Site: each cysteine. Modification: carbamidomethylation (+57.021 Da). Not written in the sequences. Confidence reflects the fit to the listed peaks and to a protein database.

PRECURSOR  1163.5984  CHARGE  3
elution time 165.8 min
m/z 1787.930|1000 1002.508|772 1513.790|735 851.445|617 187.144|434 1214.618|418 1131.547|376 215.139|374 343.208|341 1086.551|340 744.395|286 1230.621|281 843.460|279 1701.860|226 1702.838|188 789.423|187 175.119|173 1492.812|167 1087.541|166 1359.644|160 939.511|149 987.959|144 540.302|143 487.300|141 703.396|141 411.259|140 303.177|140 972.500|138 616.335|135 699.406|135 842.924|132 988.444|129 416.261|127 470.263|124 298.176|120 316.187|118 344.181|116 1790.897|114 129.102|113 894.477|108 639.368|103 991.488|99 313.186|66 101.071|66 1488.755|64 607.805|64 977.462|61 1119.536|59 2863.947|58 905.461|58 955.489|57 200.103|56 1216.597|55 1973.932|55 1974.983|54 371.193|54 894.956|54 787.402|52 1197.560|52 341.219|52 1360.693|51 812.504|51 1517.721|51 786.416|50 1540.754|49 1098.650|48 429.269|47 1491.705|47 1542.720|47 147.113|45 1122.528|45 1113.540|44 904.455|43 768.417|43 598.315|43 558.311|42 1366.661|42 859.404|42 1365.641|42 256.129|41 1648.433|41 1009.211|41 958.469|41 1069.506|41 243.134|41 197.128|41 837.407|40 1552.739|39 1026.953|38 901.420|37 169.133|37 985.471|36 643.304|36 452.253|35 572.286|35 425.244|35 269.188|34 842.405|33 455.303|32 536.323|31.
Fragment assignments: 175.12 y1 +R; 303.18 y2 +Q; 416.26 y3 +L; 487.30 y4 +A; 616.34 y5 +E; 744.40 y6 +Q; 843.46 y7 +V; 972.50 y8 +E; 1086.55 y9 +N; 1214.62 y10 +Q; 607.81 y10++; 1701.86 y15; 851.45 y15++; 470.26 b4; 1787.93 b15; 894.48 b15++; 955.49 y8-NH3; 1069.51 y9-NH3; 842.92 y15-NH3++; 452.25 b4-H2O; 313.19 int(ALQ); 101.07 immonium Q
Sequence: RAIESM(ox)EQQLSELKKTLSSVQNEVQEALQR
P(correct): 90%
Formula: C145H250N44O53S; Mass error: -5.9 ppm; Protein match: Nucleoprotein TPR (TPR, P12270); Organism: Homo sapiens; Precursor neutral mass: 3487.773 Da

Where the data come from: Sample from Homo sapiens. Digested with trypsin. Ions fragmented via HCD.